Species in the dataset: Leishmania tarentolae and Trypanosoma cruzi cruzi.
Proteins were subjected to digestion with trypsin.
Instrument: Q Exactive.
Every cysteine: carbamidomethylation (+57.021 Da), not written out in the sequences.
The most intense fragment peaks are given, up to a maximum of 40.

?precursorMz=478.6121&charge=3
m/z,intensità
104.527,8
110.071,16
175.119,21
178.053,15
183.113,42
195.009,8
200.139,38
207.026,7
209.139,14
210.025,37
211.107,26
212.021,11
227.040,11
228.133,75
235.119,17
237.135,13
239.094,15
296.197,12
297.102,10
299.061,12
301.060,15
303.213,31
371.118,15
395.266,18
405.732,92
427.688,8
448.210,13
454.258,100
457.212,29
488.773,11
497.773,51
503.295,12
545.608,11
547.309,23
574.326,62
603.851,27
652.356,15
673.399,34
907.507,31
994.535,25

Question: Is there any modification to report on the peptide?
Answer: None to report.

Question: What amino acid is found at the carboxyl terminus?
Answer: R = arginine.

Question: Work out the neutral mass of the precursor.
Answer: Computed: 1432.814 Da. Method: (m/z − 1.00728) × 3.

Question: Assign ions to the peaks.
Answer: immonium H = 110.071; y1 = 175.119; a2 = 200.139; internal HV-28 = 209.139; b2-17 = 211.107; b2 = 228.133; internal PH = 235.119; internal HV = 237.135; y2 = 303.213; y7^2+ = 405.732; y8^2+ = 454.258; y9-18^2+ = 488.773; y9^2+ = 497.773; y4 = 503.295; y10^2+ = 547.309; y5 = 574.326; y11^2+ = 603.851; y12-17^2+ = 652.356; y6 = 673.399; y8 = 907.507; y9 = 994.535

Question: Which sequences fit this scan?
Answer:
  LNLVSPHVAAEKR (0.99)

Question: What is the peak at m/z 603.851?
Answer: The ion observed at m/z 603.851 is y11^2+. It represents the last 11 residues (LVSPHVAAEKR), charge 2+.

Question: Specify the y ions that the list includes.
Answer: y1, y2, y4, y5, y6, y7, y8, y9, y10 and y11.

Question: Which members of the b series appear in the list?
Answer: b2.

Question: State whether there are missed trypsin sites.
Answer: 1, C-terminal to K12.